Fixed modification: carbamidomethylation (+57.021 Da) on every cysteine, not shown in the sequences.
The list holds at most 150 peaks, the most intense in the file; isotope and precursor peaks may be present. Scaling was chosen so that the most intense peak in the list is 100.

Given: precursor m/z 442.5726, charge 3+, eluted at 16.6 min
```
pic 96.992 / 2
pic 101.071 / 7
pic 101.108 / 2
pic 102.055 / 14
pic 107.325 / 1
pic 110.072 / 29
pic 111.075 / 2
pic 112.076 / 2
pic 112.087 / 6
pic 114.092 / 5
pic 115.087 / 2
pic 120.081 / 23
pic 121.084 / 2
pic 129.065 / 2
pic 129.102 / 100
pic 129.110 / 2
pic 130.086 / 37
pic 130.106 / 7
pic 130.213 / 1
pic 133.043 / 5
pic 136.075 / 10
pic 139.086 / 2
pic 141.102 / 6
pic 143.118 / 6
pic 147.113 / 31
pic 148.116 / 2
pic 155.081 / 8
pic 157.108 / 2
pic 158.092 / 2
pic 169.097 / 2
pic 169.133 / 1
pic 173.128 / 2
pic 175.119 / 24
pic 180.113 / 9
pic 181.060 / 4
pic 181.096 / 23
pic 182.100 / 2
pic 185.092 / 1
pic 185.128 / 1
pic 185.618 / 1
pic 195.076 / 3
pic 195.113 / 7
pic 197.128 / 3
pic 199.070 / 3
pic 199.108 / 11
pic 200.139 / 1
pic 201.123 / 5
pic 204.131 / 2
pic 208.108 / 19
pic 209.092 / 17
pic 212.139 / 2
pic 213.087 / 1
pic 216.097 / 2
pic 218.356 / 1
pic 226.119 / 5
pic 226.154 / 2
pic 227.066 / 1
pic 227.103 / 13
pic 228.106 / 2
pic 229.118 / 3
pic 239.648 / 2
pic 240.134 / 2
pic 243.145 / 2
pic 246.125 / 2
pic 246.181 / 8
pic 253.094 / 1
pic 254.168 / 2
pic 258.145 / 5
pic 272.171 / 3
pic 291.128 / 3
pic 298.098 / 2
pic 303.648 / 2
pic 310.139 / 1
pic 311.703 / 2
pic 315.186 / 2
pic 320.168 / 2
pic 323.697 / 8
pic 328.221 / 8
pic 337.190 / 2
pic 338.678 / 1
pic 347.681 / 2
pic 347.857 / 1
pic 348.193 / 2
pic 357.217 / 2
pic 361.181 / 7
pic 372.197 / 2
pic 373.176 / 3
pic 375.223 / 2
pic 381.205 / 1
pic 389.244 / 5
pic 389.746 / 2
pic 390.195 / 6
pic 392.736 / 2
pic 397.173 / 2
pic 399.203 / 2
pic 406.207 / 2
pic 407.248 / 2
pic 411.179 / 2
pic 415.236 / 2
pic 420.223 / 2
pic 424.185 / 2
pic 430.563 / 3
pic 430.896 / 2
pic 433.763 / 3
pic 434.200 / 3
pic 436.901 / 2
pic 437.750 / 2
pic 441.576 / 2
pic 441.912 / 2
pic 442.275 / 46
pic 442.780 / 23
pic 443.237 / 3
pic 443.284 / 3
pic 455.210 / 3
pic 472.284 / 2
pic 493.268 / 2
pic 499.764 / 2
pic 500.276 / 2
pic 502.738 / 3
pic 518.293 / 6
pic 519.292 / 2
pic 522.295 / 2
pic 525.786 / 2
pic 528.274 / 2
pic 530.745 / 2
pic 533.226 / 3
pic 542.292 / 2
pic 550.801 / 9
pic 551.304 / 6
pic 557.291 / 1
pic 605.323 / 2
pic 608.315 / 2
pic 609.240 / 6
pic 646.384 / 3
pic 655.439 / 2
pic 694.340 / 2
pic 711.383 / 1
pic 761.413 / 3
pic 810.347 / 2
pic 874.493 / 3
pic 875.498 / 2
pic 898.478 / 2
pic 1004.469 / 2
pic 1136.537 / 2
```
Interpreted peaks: y1 at 147.113; y3 at 390.195; y4 at 518.293; y5 at 646.384; y5(2+) at 323.697; y6 at 761.413; y7 at 874.493; y7(2+) at 437.750; y9(2+) at 550.801; b2 at 226.119; b9(2+) at 525.786; y1-H2O at 129.102; y1-NH3 at 130.086; y2-H2O at 258.145; y3-NH3 at 373.176; y4-H2O at 500.276; y5-NH3(2+) at 315.186; y8-H2O(2+) at 493.268; y9-NH3(2+) at 542.292; b2-H2O at 208.108; b2-NH3 at 209.092; b4-H2O at 434.200; a1 at 101.071; prec-NH3(3+) at 436.901; int PEID at 455.210; imm. K at 101.108; imm. E at 102.055; y1-H2O 13C at 130.106; y1 13C at 148.116; y4 13C at 519.292; y9(2+) 13C at 551.304; y7 13C at 875.498
Peptide call: QPPEIDKKNEK - 99%
Elemental formula: C57H96N16O20; Error: -2.0 ppm; Protein match: Protein LYRIC (MTDH, Q86UE4); Organism: Homo sapiens; Neutral mass: 1324.696 Da; Stretches of unproven order: Q1-P2, P3-E4

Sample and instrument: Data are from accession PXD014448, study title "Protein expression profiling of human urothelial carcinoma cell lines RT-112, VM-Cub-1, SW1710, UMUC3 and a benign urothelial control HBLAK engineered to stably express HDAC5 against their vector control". Species of origin: Homo sapiens. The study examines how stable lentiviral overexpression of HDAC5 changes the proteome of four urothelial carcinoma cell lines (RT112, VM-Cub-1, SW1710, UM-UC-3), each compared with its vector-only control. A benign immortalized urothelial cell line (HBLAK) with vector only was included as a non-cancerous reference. The sample: strain: VM-CUB-1; material: cultured cells; genotype: empty vector control; health: urothelial carcinoma; medium: DMEM GlutaMAX with 10% fetal calf serum. Peptides were produced with trypsin as the protease. Note that the data were acquired on Q Exactive with HCD fragmentation.